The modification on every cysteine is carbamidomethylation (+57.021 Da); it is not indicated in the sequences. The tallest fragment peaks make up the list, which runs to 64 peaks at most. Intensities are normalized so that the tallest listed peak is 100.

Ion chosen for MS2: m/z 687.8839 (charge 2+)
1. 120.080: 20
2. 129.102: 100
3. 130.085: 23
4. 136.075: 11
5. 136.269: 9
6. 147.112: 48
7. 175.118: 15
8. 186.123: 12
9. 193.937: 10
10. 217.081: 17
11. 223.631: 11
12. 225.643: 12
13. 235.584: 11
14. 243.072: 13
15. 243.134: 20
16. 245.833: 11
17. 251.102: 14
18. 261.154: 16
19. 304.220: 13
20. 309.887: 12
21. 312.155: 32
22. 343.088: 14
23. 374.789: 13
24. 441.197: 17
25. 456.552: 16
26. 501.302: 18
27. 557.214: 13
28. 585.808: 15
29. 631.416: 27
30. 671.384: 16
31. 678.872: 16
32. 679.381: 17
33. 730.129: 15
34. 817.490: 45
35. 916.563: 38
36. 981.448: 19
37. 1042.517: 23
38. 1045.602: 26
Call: ESLEVWKDKLK (prob. 99%)
Calculated monoisotopic mass: 1373.7555 Da; Mass error: -1.6 ppm; Intensity explained: 50%; Cleavages seen: 6 of 10; Protein: Chromosome segregation protein (Fjoh_2587, A5FGQ3); Species: Flavobacterium johnsoniae; Measured neutral mass: 1373.753 Da
Assignments:
- 129.102: y1-H2O+
- 130.085: y1-NH3+
- 147.112: y1+
- 217.081: b2+
- 312.155: b3-H2O+
- 441.197: b4-H2O+
- 631.416: y5+
- 678.872: parent-H2O++
- 817.490: y6+
- 916.563: y7+
- 1045.602: y8+

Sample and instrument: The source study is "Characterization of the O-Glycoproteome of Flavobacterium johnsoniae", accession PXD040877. The sample was prepared from Flavobacterium johnsoniae UW101. Sample details: strain: UW101; extract: SDS-PAGE gel bands, trypsin digest. Digestion protease: trypsin. The mass spectrometer used for acquisition was Orbitrap Fusion Lumos.